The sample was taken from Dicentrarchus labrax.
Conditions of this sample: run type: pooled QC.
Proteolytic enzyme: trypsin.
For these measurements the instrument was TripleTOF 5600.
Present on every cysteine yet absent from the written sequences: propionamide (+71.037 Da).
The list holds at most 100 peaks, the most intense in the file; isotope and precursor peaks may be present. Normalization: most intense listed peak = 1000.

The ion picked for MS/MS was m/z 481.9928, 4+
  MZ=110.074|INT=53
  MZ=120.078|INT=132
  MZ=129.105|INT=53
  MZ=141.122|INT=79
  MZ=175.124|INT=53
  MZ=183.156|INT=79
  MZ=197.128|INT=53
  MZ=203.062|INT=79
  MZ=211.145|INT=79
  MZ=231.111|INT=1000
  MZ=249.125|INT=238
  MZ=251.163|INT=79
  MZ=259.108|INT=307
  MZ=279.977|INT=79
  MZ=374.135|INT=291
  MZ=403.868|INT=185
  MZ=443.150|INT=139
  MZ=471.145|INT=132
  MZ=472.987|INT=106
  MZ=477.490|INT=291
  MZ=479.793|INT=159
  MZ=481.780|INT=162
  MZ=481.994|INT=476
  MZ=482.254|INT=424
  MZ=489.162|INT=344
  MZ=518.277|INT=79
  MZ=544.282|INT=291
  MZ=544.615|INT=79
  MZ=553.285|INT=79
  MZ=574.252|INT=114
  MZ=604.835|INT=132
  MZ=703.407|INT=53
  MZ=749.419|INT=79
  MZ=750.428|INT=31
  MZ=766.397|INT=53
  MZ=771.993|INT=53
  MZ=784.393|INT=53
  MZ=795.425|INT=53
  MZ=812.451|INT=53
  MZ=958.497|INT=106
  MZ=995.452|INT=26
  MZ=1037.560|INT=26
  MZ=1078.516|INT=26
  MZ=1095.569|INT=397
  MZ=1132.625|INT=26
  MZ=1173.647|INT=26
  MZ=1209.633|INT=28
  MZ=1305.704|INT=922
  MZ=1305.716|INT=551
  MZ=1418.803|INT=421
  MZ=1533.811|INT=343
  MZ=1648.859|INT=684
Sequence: EFDDLPLHEQAEAVRR
How sure: firm
Runners-up: none
Modifications: none
Theoretical neutral mass: 1923.9439 Da
Matched intensity: 53%
Bond coverage: 8 of 15
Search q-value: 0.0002
Order taken from the database: E1-F2, E9-E12, A13-R16
Fragment annotation:
110.074	immonium H
211.145	internal-LP
249.125	a2+
251.163	y4++
259.108	b2-H2O+
374.135	b3-H2O+
477.490	precursor-H2O++++
481.994	precursor++++
489.162	b4-H2O+
604.835	y10++
812.451	y7-NH3+
958.497	y8+
1095.569	y9+
1305.704	y11+
1418.803	y12+
1533.811	y13+
1648.859	y14+